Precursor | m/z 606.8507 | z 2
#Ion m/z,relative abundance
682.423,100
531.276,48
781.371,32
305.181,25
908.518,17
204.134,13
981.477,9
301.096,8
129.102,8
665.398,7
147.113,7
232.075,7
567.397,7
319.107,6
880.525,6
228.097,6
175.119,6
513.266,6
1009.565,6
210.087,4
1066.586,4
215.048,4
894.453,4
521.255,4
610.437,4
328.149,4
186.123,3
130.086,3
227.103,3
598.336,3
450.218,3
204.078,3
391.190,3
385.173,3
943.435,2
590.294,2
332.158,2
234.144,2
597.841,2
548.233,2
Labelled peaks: y1-H2O (129.102), y1-NH3 (130.086), y1 (147.113), y2-H2O (186.123), y2 (204.134), int(PE) (227.103), y3 (305.181), int(PET) (328.149), int(PETG) (385.173), y5-H2O (513.266), y5 (531.276), b5 (567.397), precursor-H2O^2 (597.841), precursor-NH3^2 (598.336), b6-NH3 (665.398), b6 (682.423), a8 (880.525), b8 (908.518), b9 (1009.565), b10 (1066.586)
Sequence: RVVIVDPETGK
Match probability: 0.99
Modifications: none; Formula: C53H93N15O17; Calculated mass: 1211.6874 Da; Precursor mass error: -0.4 ppm; Matched intensity: 70%; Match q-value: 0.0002

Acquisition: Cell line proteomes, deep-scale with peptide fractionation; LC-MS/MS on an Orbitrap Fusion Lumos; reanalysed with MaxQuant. Digestion of the proteins employed trypsin. Note that the instrument was Orbitrap Fusion Lumos.